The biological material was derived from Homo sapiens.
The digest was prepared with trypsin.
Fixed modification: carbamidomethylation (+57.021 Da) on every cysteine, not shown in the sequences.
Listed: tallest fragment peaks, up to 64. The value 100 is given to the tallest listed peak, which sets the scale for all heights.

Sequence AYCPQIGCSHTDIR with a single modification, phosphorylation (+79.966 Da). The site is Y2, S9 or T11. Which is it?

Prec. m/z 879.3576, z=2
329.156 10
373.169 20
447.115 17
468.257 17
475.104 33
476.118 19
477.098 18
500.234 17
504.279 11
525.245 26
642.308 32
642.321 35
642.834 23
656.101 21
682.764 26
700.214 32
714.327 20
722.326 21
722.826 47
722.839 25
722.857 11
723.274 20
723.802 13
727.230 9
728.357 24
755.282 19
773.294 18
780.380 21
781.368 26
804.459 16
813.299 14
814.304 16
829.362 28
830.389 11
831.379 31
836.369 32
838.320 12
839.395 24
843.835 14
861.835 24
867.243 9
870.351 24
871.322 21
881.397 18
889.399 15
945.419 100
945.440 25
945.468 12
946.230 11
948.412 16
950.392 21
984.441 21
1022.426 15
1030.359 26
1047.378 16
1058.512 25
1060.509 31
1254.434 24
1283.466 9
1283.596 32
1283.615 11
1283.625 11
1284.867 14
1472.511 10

Y2 fits b_3 at 475.104, y_11^2 at 642.308 and y_8 at 945.419; the alternative, S9, fails to. The evidence from b_3 at 475.104, y_11^2 at 642.308 and y_8 at 945.419 fits Y2 and not T11. Y2 bears the modification, and the peptide is AY(ph)CPQIGCSHTDIR.

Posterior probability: 99%
Fragment ions:
a_3 447.115
b_3 475.104
y_4 504.279
y_11^2 642.308
b_5 700.214
y_12^2 722.326
y_6 728.357
b_6 813.299
y_13^2 843.835
p-18^2 870.351
y_8 945.419
b_8 1030.359
y_9 1058.512
b_10 1254.434
y_11 1283.615